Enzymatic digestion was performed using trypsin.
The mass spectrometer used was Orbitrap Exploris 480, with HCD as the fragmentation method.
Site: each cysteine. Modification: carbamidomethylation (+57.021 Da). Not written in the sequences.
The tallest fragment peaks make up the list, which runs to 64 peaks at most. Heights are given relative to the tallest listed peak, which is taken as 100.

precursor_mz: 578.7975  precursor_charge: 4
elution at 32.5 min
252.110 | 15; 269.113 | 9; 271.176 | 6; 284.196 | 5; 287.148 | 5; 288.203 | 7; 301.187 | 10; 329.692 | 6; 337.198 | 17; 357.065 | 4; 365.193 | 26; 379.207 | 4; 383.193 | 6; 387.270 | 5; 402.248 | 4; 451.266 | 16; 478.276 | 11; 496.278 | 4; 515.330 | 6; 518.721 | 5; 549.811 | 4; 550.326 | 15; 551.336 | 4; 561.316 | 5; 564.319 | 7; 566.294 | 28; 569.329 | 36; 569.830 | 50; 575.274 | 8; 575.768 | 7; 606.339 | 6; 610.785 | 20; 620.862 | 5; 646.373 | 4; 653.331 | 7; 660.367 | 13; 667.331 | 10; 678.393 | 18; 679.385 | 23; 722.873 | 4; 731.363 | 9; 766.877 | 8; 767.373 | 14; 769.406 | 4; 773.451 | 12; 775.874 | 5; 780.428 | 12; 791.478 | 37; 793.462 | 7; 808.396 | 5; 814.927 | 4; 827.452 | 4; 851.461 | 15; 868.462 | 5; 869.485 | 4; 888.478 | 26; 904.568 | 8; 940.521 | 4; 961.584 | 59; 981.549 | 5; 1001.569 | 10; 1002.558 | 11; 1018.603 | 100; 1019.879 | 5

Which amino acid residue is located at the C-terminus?
Arginine (R)

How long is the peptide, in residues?
It contains 21 residues.

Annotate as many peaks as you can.
271.18 y2-NH3, 284.20 b3, 288.20 y2, 451.27 y3, 566.29 y4, 575.27 b11^2+, 610.79 b12^2+, 667.33 b13^2+, 679.39 y5, 731.36 b14^2+, 766.88 b15^2+, 767.37 b15^2+ 13C, 780.43 y6, 808.40 b16-H2O^2+, 851.46 y7

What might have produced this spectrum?
* LAVVMGHSHCGAIQATLDYLR 0.99
Likely also present: HGGILQYVLR [z=2] - 252.11 b3, 365.19 b4, 387.27 y3, 478.28 b5, 606.34 b6, 678.39 y5, 791.48 y6, 904.57 y7, 961.58 y8, 981.55 b9, 1018.60 y9